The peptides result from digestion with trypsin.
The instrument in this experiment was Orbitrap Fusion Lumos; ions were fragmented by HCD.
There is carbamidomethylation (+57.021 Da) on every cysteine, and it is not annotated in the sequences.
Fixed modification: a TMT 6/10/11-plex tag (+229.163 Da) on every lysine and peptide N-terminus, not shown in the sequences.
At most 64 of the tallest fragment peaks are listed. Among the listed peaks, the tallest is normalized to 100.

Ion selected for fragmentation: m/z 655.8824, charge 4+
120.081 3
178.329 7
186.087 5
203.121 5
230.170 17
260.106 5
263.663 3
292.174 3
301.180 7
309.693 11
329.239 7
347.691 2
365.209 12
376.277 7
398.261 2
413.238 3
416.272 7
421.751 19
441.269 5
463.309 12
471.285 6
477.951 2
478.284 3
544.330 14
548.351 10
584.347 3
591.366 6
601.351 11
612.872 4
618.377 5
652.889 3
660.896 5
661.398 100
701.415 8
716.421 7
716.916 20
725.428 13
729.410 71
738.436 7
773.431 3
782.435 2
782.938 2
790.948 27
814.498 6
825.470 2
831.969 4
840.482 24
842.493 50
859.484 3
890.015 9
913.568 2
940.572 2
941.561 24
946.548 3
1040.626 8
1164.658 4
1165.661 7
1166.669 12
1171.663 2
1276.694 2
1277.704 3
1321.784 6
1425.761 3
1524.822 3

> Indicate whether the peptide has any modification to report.
No.

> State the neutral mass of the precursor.
The m/z less the proton mass (1.00728), all multiplied by 4, is 2619.500 Da.

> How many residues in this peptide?
Peptide length = 17 residues.

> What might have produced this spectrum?
VSQGQLVVMQPEKFQSK - 99%

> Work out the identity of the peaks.
F immonium at 120.081; int QG at 186.087; whole tag at 230.170; int MQ at 260.106; b1 at 329.239; y1 at 376.277; b2-18 at 398.261; b2 at 416.272; y7^3 at 441.269; y2 at 463.309; b3 at 544.330; y5^2 at 548.351; y3 at 591.366; b4 at 601.351; y6^2 at 612.872; y7-17^2 at 652.889; y7^2 at 661.398; a5 at 701.415; y8-18^2 at 716.421; y8-17^2 at 716.916; y8^2 at 725.428; b5 at 729.410; y4 at 738.436; y9-17^2 at 782.435; y9-17^2 M+1 at 782.938; y9^2 at 790.948; a6 at 814.498; b6-17 at 825.470; y10-17^2 at 831.969; y10^2 at 840.482; b6 at 842.493; int PEKFQ at 859.484; y11^2 at 890.015; a7 at 913.568; b7 at 941.561; b8 at 1040.626; b9 at 1171.663; y7 at 1321.784

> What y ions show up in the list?
y1, y2, y3, y4, y5, y6, y7, y8, y9, y10 and y11.

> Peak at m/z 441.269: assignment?
m/z 441.269 is assigned as y7^3, that is, the last 7 residues (PEKFQSK), charge 3+.

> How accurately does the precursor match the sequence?
Calculation gives m/z 655.8829, hence an error of -0.8 ppm.

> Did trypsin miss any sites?
The chain stayed uncut after K13, which makes 1.